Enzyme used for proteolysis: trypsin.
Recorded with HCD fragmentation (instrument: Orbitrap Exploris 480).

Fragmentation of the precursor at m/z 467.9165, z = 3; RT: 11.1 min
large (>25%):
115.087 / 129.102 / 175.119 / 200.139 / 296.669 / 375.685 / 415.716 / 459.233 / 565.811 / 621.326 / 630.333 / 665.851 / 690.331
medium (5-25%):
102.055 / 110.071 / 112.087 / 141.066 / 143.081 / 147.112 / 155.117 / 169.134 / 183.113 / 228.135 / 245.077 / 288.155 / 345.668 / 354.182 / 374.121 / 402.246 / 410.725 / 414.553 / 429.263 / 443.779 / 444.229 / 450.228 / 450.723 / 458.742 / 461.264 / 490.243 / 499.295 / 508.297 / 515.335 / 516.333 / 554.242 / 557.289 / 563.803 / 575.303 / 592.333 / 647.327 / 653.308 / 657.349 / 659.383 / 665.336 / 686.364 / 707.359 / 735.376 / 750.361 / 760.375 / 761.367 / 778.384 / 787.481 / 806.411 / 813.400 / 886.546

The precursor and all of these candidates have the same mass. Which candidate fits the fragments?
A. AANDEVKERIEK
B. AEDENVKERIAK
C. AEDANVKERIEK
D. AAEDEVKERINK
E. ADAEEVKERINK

D fits best. Tally of matched b and y ions: 5 for A, 2 for B, 4 for C, 10 for D and 7 for E.

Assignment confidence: very strong, 99%
Fragment ions: Imm-E at 102.055, Imm-R-NH3 at 112.087, a(2) at 115.087, y(1)-H2O at 129.102, b(2) at 143.081, y(1) at 147.112, internal EDE at 374.121, y(7)²⁺ at 443.779, y(8)-H2O²⁺ at 499.295, y(8)²⁺ at 508.297, y(9)²⁺ at 565.811, y(10)-H2O²⁺ at 621.326, y(10)²⁺ at 630.333, y(5) at 659.383, y(11)²⁺ at 665.851, y(6) at 787.481, y(7) at 886.546